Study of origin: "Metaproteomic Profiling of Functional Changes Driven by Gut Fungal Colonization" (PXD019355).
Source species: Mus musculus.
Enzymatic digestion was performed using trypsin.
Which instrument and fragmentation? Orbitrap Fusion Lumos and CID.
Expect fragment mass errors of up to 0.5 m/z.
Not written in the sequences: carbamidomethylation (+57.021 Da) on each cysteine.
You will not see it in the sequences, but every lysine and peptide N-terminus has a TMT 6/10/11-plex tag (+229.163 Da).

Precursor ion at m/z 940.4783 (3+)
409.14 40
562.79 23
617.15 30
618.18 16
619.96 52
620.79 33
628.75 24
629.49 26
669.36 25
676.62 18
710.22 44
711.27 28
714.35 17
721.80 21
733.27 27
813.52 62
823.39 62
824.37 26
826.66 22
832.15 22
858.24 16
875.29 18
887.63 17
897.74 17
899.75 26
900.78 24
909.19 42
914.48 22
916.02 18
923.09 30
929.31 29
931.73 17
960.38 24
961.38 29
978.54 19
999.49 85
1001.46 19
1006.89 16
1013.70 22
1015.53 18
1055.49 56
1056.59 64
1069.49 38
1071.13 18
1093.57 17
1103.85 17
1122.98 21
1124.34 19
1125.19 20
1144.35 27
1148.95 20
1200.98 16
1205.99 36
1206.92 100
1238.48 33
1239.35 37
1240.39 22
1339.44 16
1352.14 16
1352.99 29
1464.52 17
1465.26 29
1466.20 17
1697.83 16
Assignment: GENSPVEINSVLLDYHLWDYAR
Match confidence: 0.99
Mods: only the fixed ones | Calculated monoisotopic mass: 2818.4129 Da | Protein: Queuosine 5'-phosphate N-glycosylase/hydrolase (QNG1, G3X8U3) | Position in protein: 298-319 | Taxon: Mus musculus
Fragment matches:
- 409.14: y3
- 617.15: b4
- 618.18: b4 isotope
- 619.96: y9 2+
- 669.36: b11-H2O 2+
- 710.22: y5
- 714.35: b5
- 733.27: y11 2+
- 823.39: y6
- 824.37: y6 isotope
- 960.38: y7
- 999.49: b16 2+
- 1055.49: b8 or b17 2+
- 1148.95: b18 2+
- 1205.99: b19 2+
- 1238.48: y9
- 1464.52: y11